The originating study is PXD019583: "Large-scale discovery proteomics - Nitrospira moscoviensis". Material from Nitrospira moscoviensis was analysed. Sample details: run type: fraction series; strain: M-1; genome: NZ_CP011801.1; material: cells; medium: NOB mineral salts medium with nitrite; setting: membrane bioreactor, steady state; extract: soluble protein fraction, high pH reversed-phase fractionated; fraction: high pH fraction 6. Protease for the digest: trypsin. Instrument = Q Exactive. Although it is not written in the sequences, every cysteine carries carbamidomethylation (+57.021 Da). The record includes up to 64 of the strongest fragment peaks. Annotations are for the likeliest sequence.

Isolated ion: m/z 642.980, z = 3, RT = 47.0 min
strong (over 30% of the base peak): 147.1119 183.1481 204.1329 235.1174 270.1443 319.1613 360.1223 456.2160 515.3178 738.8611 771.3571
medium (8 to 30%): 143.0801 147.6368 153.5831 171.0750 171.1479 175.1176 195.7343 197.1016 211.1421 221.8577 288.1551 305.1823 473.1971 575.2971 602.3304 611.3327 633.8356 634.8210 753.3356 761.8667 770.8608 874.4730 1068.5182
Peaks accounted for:
m/z 147.1119: y1 +K
m/z 204.1329: y2 +G
m/z 319.1613: y3 +N[Deamidated]
m/z 456.2160: y4 +H
m/z 1068.5182: y10
m/z 770.8608: y14(2+)
m/z 288.1551: b3 +STV
m/z 738.8611: y14-CH4SO(2+)
m/z 171.0750: b2-H2O
m/z 270.1443: b3-H2O
m/z 360.1223: int. PDM[Oxidation]
m/z 771.3571: y14(2+)+i
Peptide call: STVVPDM[Oxidation]IGHTFAVHN[Deamidated]GK (high, 90%)
Modifications: oxidation on M7 and deamidation on N16
Theoretical neutral mass: 1925.9305 Da
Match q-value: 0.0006
Measured neutral mass: 1925.918 Da
Stretches of unproven order: S1-V3, P5-I8, G9-V14